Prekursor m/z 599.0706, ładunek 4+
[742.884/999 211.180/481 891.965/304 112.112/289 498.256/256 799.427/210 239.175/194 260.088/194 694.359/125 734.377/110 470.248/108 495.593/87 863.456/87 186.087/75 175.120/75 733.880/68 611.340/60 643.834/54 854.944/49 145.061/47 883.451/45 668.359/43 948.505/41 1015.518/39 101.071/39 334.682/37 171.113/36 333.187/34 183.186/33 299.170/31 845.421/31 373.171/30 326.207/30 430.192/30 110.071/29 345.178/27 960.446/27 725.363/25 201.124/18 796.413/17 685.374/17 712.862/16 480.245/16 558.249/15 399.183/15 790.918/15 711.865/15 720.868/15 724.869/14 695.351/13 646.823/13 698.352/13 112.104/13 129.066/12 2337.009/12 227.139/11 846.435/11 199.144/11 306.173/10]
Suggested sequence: [Delta:H(2)C(2)]-VLSGDLGQLPTGIRDFVEHSAR
Estimated confidence: highly likely, 85%
Mods: an acetaldehyde adduct on the N-terminus | Calculated mass: 2392.2499 Da | Precursor error: +1.4 ppm | Intensity explained: 85% | Protein: Phosphoenolpyruvate carboxykinase [GTP], mitochondrial (PCK2, Q16822) | Species: Homo sapiens | Neutral mass: 2392.253 Da | Residues the ladder does not order: V1-L2, G4-D5, G12-R14, V17-E18, S20-A21
Ions assigned: 175.120 -> y1, 333.187 -> y3, 470.248 -> y4, 698.352 -> y6, 845.421 -> y7, 960.446 -> y8, 643.834 -> y11++, 694.359 -> y12++, 742.884 -> y13++, 495.593 -> y13+++, 799.427 -> y14++, 863.456 -> y15++, 891.965 -> y16++, 948.505 -> y17++, 239.175 -> b2, 326.207 -> b3, 498.256 -> b5, 611.340 -> b6, 668.359 -> b7, 796.413 -> b8, 733.880 -> y13-H2O++, 734.377 -> y13-NH3++, 790.918 -> y14-NH3++, 854.944 -> y15-NH3++, 883.451 -> y16-NH3++, 480.245 -> b5-H2O, 211.180 -> a2, 145.061 -> internal SG, 171.113 -> internal LG, 186.087 -> internal GQ, 201.124 -> internal LS, 260.088 -> internal SGD, 299.170 -> internal LGQ, 373.171 -> internal LSGD, 101.071 -> imm Q, 110.071 -> imm H

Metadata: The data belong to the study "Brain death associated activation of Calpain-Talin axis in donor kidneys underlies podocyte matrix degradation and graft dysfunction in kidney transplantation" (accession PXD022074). Sample origin: Homo sapiens. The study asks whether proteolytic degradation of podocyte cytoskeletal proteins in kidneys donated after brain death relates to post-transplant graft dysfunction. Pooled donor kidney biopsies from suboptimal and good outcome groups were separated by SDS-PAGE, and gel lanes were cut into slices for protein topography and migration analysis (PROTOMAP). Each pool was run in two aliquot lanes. Conditions of this sample: run type: fraction series; material: kidney cortex biopsy, pooled; fraction: gel slice 11. Cleaved with trypsin. Recorded on Q Exactive HF.